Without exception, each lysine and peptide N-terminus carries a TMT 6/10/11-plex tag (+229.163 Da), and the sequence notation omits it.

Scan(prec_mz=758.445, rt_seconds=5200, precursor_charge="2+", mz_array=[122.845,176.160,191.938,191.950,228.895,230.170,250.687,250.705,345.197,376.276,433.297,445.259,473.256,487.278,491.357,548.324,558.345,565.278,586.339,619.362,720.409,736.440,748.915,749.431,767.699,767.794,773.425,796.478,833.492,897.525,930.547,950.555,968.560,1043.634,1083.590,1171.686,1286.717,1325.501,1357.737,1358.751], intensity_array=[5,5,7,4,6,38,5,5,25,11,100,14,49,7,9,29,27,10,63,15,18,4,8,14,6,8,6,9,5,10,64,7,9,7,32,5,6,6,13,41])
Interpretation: DQLPLTAN[+0.9840]GK
Confidence: 99%
Other possibilities: none in contention
Elemental formula: C61[13C]8H116N14[15N]2O21
Calculated mass: 1514.8710 Da
Intensity explained: 77%
Backbone bonds with an ion: 9 of 9
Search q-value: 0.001
Protein's organism: Lacticaseibacillus rhamnosus
Peaks accounted for: y1 +K 376.276; y2 +G 433.297; y3 +N[+0.9840] 548.324; y4 +A 619.362; y5 +T 720.409; y6 +L 833.492; y7 +P 930.547; y8 +L 1043.634; y9 +Q 1171.686; b1 +D 345.197; b2 +Q 473.256; b3 +L 586.339; b5 +PL 796.478; b6 +T 897.525; b7 +A 968.560; b8 +N[+0.9840] 1083.590; b7-H2O 950.555; a2 445.259; a3 558.345; parent-H2O 2+ 749.431; tag ion 230.170

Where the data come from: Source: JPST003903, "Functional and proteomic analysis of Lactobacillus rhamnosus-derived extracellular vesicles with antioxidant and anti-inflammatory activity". Source species: Lacticaseibacillus rhamnosus. Sample conditions: strain: BS-Pro-8 (KCTC 15876BP); material: bacterial vesicles (extracellular vesicles and cell-derived vesicles, pooled); method: TMT 6-plex, nano-LC C18, Orbitrap Exploris 480; tmt channels: extracellular vesicles and cell-derived vesicles. Protein cleavage by trypsin. Fragmentation was done with HCD.